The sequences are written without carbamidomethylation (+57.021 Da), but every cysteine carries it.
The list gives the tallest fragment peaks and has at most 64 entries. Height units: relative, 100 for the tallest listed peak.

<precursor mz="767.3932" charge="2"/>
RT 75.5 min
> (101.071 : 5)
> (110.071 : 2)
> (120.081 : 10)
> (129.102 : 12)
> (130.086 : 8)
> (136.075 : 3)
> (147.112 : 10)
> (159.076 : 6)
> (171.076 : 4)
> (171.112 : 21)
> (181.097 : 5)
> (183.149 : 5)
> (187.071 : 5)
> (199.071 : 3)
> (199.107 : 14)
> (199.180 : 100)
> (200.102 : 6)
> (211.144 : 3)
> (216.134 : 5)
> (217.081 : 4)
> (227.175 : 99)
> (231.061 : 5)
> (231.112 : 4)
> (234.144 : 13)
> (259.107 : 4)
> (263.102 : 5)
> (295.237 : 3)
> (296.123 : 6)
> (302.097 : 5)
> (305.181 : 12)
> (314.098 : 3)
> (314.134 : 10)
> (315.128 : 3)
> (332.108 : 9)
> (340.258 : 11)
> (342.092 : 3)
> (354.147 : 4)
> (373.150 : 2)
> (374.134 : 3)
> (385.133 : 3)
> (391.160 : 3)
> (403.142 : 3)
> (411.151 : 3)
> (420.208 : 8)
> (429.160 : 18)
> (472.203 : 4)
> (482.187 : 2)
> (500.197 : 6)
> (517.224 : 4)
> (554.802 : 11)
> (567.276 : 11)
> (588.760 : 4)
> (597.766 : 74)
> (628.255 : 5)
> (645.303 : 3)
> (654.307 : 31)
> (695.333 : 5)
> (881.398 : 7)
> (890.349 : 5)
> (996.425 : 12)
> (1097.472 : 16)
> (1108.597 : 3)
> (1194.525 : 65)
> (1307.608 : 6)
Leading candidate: LLLPTDDAQFDASK (confidence 0.99)
Formula: C68H108N16O24; Precursor error: -0.3 ppm; Explained intensity: 91%; Bonds covered: 11 of 13; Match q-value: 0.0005; Species: Brugia malayi; Precursor neutral mass: 1532.772 Da
Explained peaks: a2 (199.180), b2 (227.175), y11^2+ (597.766), y11 (1194.525), y12^2+ (654.307), int PT-CO (171.112), int PTDD (429.160), y10 (1097.472), int PT (199.107), y2 (234.144), y9 (996.425), y1-H2O (129.102), y3 (305.181), b3 (340.258), y5 (567.276), int PTD (314.134), y1 (147.112), imm(F) (120.081), int TDD (332.108), y1-NH3 (130.086), y4 (420.208), y8 (881.398), y12 (1307.608), int AQ (200.102), int AS (159.076), int PTD-H2O (296.123), int PTDDA (500.197), int DD (231.061), int FD (263.102), int LP-CO (183.149), int DA (187.071), y2-H2O (216.134), y6 (695.333), imm(Q) (101.071), int PTDDAQ (628.255), int DDA (302.097), int PT-H2O (181.097), int TD (217.081), y11-H2O^2+ (588.760), int LP (211.144), int TDDA (403.142), int TDD-H2O (314.098), int QFD (391.160), int TD-H2O (199.071), int DAQ (315.128), y12-H2O^2+ (645.303)

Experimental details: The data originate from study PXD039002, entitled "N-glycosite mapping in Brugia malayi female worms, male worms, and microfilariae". Sample source (organism): Brugia malayi. Sample details: material: microfilariae; time: microfilariae; treatment: PNGase F deglycosylation in 18O water; extract: total tryptic peptides (no enrichment). Cleaved with trypsin. Spectra were acquired by HCD fragmentation; the instrument was Q Exactive.